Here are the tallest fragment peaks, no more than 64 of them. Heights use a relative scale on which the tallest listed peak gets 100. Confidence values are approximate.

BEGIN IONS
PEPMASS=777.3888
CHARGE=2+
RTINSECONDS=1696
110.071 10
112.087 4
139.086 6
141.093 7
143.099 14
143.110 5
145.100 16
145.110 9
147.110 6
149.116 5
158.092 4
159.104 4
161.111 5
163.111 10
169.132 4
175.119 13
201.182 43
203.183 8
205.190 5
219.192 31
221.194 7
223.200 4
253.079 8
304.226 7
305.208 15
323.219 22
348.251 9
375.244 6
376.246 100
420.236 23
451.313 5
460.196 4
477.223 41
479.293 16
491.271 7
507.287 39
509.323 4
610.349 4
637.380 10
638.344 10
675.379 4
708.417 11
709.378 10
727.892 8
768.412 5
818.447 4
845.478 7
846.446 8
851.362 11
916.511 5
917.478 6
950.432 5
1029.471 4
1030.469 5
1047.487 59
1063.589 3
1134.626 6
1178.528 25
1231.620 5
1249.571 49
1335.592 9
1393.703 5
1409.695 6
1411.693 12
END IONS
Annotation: {"175.12": "y1 +R", "477.22": "y4 +NMG", "851.36": "y8", "950.43": "y9 +V", "1047.49": "y10 +P", "1178.53": "y11 +M", "376.25": "b1 +(+304.21)-A", "507.29": "b2 +M", "158.09": "y1-17", "460.20": "y4-17", "1029.47": "y10-18", "1030.47": "y10-17", "348.25": "a1", "479.29": "a2", "112.09": "imm(R-17)"}
Possible identities:
1. (+304.21)-AMPVGTTDNMGR - 0.99
Modified residues: an iTRAQ 8-plex tag on the N-terminus; Theoretical neutral mass: 1552.7645 Da; Species: Penaeus vannamei; Measured neutral mass: 1552.763 Da; Residues the ladder does not order: G5-D8, N9-G11

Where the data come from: Taxon: Penaeus vannamei. Experimental condition: material: hepatopancreas; treatment: white spot syndrome virus infection; time: 12 h post infection. Digested with trypsin. The spectra were recorded on Q Exactive HF.